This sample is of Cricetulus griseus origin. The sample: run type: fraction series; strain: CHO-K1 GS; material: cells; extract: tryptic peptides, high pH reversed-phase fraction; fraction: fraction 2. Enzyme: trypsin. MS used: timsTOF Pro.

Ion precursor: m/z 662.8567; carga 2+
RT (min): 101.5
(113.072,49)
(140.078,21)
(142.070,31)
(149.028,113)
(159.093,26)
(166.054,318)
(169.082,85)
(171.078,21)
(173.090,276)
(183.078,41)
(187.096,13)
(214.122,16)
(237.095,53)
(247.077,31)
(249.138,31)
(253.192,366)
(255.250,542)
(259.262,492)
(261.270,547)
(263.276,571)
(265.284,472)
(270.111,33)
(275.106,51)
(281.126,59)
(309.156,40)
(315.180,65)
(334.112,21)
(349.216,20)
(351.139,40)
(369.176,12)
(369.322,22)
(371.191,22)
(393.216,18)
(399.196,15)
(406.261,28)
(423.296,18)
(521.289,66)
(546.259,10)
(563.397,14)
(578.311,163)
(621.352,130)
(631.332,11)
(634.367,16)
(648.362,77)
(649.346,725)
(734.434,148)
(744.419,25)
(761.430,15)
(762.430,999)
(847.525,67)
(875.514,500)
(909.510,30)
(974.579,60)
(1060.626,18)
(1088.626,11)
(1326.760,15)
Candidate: (+304.21)-TDGALLVNAM(+15.99)
Confidence in the match: 0.99
Formula: C50[13C]7H98N12[15N]2O19S; Error: -3.1 ppm; Backbone bonds with an ion: 9 of 9; Neutral mass: 1323.699 Da
Labelled peaks:
| m/z | ion |
|---|---|
| 166.054 | y1 |
| 173.090 | y2-CH4SO |
| 406.261 | b1 |
| 521.289 | b2 |
| 546.259 | y5-NH3 |
| 578.311 | b3 |
| 621.352 | a4 |
| 631.332 | b4-H2O |
| 649.346 | b4 |
| 734.434 | a5 |
| 744.419 | b5-H2O |
| 762.430 | b5 |
| 847.525 | a6 |
| 875.514 | b6 |
| 974.579 | b7 |
| 1060.626 | a8 |
| 1088.626 | b8 |